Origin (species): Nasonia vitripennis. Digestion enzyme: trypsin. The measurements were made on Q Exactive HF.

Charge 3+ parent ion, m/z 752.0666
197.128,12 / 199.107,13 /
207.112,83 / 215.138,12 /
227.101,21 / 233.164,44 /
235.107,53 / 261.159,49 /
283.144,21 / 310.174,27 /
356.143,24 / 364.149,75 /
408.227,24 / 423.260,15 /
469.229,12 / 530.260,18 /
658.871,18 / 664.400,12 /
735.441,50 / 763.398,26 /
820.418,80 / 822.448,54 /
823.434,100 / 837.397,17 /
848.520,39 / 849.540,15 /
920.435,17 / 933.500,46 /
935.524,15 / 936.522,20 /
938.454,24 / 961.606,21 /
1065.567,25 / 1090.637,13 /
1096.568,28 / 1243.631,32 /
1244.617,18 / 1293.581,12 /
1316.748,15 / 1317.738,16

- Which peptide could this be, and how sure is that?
  LDKDTTYTPEELLAQLLYK
Probability correct: 0.99
Also possible: n/a

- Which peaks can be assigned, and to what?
  y2 (310.17); y3 (423.26); y5 (664.40); y6 (735.44); y7 (848.52); y8 (961.61); y9 (1090.64); y11 (1316.75); y11(2+) (658.87); b7 (837.40); b8 (938.45); b11 (1293.58); b8-18 (920.44); internal PEE (356.14); internal PEEL (469.23)
Probably mixed in: LFFYLGPYQEVK [z=2] - b2 (261.16); b3 (408.23); y6 (763.40); y7 (820.42); y8 (933.50); y9 (1096.57); y10 (1243.63)